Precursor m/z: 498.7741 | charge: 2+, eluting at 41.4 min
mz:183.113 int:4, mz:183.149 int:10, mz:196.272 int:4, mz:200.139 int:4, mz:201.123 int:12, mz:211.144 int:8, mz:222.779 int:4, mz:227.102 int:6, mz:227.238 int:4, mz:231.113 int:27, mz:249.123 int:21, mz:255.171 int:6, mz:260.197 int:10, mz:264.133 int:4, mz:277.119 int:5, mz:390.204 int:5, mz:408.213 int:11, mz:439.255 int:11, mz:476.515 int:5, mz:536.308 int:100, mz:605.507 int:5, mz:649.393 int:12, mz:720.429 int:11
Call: EFALP(ox)YIK (favoured)
Precursor neutral mass: 995.534 Da
Peak identities:
mz:183.113 int:4 "?", mz:183.149 int:10 "?", mz:196.272 int:4 "?", mz:200.139 int:4 "?", mz:201.123 int:12 "?", mz:211.144 int:8 "?", mz:222.779 int:4 "?", mz:227.102 int:6 "?", mz:227.238 int:4 "?", mz:231.113 int:27 "?", mz:249.123 int:21 "a2", mz:255.171 int:6 "?", mz:260.197 int:10 "y2", mz:264.133 int:4 "?", mz:277.119 int:5 "b2", mz:390.204 int:5 "internal-LP(ox)Y", mz:408.213 int:11 "?", mz:439.255 int:11 "?", mz:476.515 int:5 "?", mz:536.308 int:100 "y4", mz:605.507 int:5 "?", mz:649.393 int:12 "y5", mz:720.429 int:11 "y6"

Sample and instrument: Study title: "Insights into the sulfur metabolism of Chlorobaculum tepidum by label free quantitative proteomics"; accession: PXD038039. The sample was prepared from Chlorobaculum tepidum TLS. Sample details: material: extracellular sulfur globules; time: 20 hours post incubation. Cleavage enzyme: trypsin. The fragments were produced by HCD.